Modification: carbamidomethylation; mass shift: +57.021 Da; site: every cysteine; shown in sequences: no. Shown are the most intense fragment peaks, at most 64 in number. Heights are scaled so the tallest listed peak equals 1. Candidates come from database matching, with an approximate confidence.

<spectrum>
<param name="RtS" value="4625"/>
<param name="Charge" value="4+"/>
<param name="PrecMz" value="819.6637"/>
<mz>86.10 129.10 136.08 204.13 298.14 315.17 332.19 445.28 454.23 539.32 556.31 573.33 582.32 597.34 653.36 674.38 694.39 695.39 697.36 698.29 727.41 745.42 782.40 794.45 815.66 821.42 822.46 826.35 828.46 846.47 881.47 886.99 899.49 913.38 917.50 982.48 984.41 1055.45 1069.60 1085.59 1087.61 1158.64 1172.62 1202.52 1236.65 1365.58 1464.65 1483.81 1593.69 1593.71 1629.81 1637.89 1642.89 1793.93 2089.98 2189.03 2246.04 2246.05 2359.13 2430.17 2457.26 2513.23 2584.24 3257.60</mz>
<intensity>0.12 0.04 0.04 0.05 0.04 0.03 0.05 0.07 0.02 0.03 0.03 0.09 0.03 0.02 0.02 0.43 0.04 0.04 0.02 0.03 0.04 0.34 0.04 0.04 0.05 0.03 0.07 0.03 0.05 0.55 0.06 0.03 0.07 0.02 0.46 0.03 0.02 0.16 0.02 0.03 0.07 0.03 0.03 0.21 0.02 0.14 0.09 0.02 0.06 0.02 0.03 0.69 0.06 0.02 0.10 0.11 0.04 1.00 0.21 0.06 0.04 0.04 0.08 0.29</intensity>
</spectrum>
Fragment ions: 204.13 (y2); 332.19 (y3); 445.28 (y4); 573.33 (y5); 674.38 (y6); 745.42 (y7); 846.47 (y8); 917.50 (y9); 1087.61 (y11); 1483.81 (y15); 698.29 (b6); 826.35 (b7); 913.38 (b8); 984.41 (b9); 1055.45 (b10); 1202.52 (b11); 1365.58 (b12); 1464.65 (b13); 1593.69 (b14); 2089.98 (b19); 2189.03 (b20); 2246.05 (b21); 2359.13 (b22); 2430.17 (b23); 129.10 (y1-H2O); 556.31 (y5-NH3); 727.41 (y7-H2O); 828.46 (y8-H2O); 899.49 (y9-H2O); 1069.60 (y11-H2O); 2584.24 (b25-H2O); 298.14 (int(PAE)); 454.23 (int(PAEVG)); 86.10 (Imm-L/I); 136.08 (Imm-Y)
Candidate: YGENPHQSAAFYVEAKPAEVGIATATQLQGK (99%)
Modified residues: none | Chemical formula: C146H223N39O47 | Precursor mass error: -0.0 ppm | Bond coverage: 21 of 30 | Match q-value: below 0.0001 | Source protein: Bifunctional purine biosynthesis protein PurH (purH, C3K6E0) | Location: 229-259 | Organism: Pseudomonas fluorescens | Neutral mass: 3274.626 Da | Order taken from the database: Y1-H6, A15-K16, P17-E19, G30-K31

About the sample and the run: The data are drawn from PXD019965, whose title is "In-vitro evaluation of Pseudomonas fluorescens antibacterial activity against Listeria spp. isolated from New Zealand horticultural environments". In terms of species, the sample is from Pseudomonas fluorescens. Recorded for this sample: material: cells; medium: BHI broth; time: 24 h growth; extract: whole-cell lysate, tryptic digest. Protease for the digest: trypsin. Measured on TripleTOF 6600.